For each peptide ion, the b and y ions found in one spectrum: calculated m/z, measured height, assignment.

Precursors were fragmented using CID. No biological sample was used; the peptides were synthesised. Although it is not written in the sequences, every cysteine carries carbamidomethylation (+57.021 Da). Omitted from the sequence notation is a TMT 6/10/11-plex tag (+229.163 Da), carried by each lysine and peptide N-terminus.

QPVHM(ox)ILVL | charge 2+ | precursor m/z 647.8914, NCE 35
| 346.2081 | 1 | [b4²⁺]
| 358.2288 | 2 | [b1]
| 419.7258 | 10 | [b5²⁺]
| 420.7542 | 4 | [y7²⁺]
| 476.2678 | 23 | [b6²⁺]
| 532.8098 | 62 | [b7²⁺]
| 554.3500 | 3 | [b3]
| 582.3441 | 100 | [b8²⁺]
| 691.4089 | 4 | [b4]
| 741.4327 | 1 | [y6]
| 838.4443 | 1 | [b5]

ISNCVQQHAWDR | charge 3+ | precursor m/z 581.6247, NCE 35
| 175.1190 | 21 | [y1]
| 290.1459 | 5 | [y2]
| 342.6642 | 16 | [y5²⁺]
| 343.2543 | 16 | [b1]
| 430.2863 | 11 | [b2]
| 476.2252 | 32 | [y3]
| 520.2570 | 5 | [y8²⁺]
| 544.3292 | 32 | [b3]
| 547.2623 | 74 | [y4]
| 598.8058 | 32 | [b8²⁺]
| 600.2723 | 16 | [y9²⁺]
| 634.3244 | 26 | [b9²⁺]
| 657.2938 | 5 | [y10²⁺]
| 684.3212 | 68 | [y5]
| 700.8098 | 11 | [y11²⁺]
| 704.3599 | 58 | [b4]
| 727.3640 | 11 | [b10²⁺]
| 784.8775 | 100 | [b11²⁺]
| 803.4283 | 42 | [b5]
| 812.3798 | 37 | [y6]
| 931.4869 | 21 | [b6]
| 940.4384 | 26 | [y7]
| 1059.5454 | 16 | [b7]

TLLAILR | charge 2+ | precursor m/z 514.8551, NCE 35
| 175.1190 | 34 | [y1]
| 288.2030 | 4 | [y2]
| 331.2179 | 15 | [b1]
| 401.2871 | 4 | [y3]
| 444.3019 | 14 | [b2]
| 472.3242 | 10 | [y4]
| 557.3860 | 21 | [b3]
| 585.4083 | 15 | [y5]
| 628.4232 | 72 | [b4]
| 698.4923 | 25 | [y6]
| 741.5072 | 100 | [b5]
| 854.5912 | 50 | [b6]

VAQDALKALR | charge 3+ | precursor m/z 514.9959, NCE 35
| 175.1190 | 6 | [y1]
| 329.2386 | 4 | [b1]
| 359.2401 | 2 | [y3]
| 400.2757 | 2 | [b2]
| 415.2947 | 1 | [y5²⁺]
| 450.8132 | 100 | [y6²⁺]
| 528.3343 | 2 | [b3]
| 572.3560 | 1 | [y8²⁺]
| 592.8738 | 9 | [b7²⁺]
| 607.8746 | 8 | [y9²⁺]
| 628.3923 | 15 | [b8²⁺]
| 643.3613 | 53 | [b4]
| 684.9344 | 21 | [b9²⁺]
| 714.3984 | 3 | [b5]

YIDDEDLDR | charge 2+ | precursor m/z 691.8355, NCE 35
| 290.1459 | 2 | [y2]
| 324.1534 | 2 | [y5²⁺]
| 393.2336 | 16 | [b1]
| 403.2299 | 62 | [y3]
| 506.3176 | 11 | [b2]
| 518.2569 | 17 | [y4]
| 621.3445 | 74 | [b3]
| 647.2995 | 63 | [y5]
| 736.3715 | 78 | [b4]
| 762.3264 | 64 | [y6]
| 865.4141 | 20 | [b5]
| 877.3534 | 10 | [y7]
| 980.4410 | 100 | [b6]
| 990.4374 | 17 | [y8]
| 1093.5251 | 11 | [b7]
| 1208.5520 | 62 | [b8]

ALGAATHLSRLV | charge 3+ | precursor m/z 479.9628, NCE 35
| 231.1703 | 1 | [y2]
| 301.2073 | 2 | [b1]
| 362.7269 | 68 | [y6²⁺]
| 387.2714 | 7 | [y3]
| 413.2507 | 19 | [y7²⁺]
| 414.2914 | 7 | [b2]
| 426.2505 | 58 | [b7²⁺]
| 448.7693 | 6 | [y8²⁺]
| 471.3128 | 10 | [b3]
| 482.7925 | 2 | [b8²⁺]
| 526.3085 | 6 | [b9²⁺]
| 542.3500 | 23 | [b4]
| 569.3406 | 5 | [y11²⁺]
| 587.3875 | 100 | [y5]
| 604.3591 | 8 | [b10²⁺]
| 613.3871 | 38 | [b5]
| 660.9011 | 5 | [b11²⁺]
| 714.4348 | 58 | [b6]
| 724.4464 | 25 | [y6]
| 825.4941 | 5 | [y7]
| 851.4937 | 1 | [b7]

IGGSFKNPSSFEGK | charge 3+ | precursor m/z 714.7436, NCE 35
| 343.2543 | 22 | [b1]
| 376.2757 | 6 | [y1]
| 400.2757 | 6 | [b2]
| 433.2972 | 59 | [y2]
| 457.2972 | 4 | [b3]
| 490.7661 | 5 | [y7²⁺]
| 524.8314 | 30 | [b6²⁺]
| 544.3292 | 12 | [b4]
| 547.7876 | 1 | [y8²⁺]
| 562.3398 | 26 | [y3]
| 581.8528 | 100 | [b7²⁺]
| 630.3793 | 13 | [b8²⁺]
| 673.8953 | 55 | [b9²⁺]
| 691.3976 | 6 | [b5]
| 709.4082 | 26 | [y4]
| 717.4113 | 5 | [b10²⁺]
| 726.4166 | 11 | [y9²⁺]
| 790.9455 | 12 | [b11²⁺]
| 796.4402 | 31 | [y5]
| 799.9507 | 13 | [y10²⁺]
| 843.4668 | 9 | [y11²⁺]
| 855.4668 | 75 | [b12²⁺]
| 871.9775 | 17 | [y12²⁺]
| 883.4723 | 15 | [y6]
| 900.4882 | 78 | [y13²⁺]
| 980.5250 | 65 | [y7]
| 1048.6555 | 5 | [b6]
| 1094.5680 | 16 | [y8]
| 1162.6985 | 10 | [b7]